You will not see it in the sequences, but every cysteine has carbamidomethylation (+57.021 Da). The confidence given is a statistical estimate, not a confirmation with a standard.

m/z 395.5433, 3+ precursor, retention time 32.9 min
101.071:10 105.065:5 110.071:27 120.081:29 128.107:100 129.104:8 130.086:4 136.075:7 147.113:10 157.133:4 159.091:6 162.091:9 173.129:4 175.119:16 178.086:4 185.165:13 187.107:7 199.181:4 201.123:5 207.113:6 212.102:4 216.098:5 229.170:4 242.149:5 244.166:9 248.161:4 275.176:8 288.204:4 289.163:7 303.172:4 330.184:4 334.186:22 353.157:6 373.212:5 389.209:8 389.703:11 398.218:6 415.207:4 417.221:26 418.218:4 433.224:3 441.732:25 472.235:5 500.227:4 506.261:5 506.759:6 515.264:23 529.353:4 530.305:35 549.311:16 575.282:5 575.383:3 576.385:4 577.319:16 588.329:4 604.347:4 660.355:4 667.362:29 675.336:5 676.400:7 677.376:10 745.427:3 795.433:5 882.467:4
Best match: (ac)-IFSQHLQNR
How sure: 99%
Formula: C52H81N17O15
Monoisotopic mass: 1183.6098 Da
Species: Homo sapiens
Neutral mass: 1183.608 Da
Stretches of unproven order: none
Annotated peaks:
mz,ion
175.119,y(1)
289.163,y(2)
417.221,y(3)
530.305,y(4)
667.362,y(5)
334.186,y(5) 2+
795.433,y(6)
398.218,y(6) 2+
882.467,y(7)
441.732,y(7) 2+
515.264,y(8) 2+
303.172,b(2)
389.703,y(6)-NH3 2+
433.224,y(7)-NH3 2+
506.261,y(8)-H2O 2+
506.759,y(8)-NH3 2+
128.107,a(1)
275.176,a(2)
216.098,SQ internal
242.149,LQ internal
353.157,SQH internal
500.227,FSQH internal
101.071,Imm-Q
110.071,Imm-H
120.081,Imm-F

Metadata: Source organism: Homo sapiens. Digestion: trypsin. How were the ions fragmented? By HCD.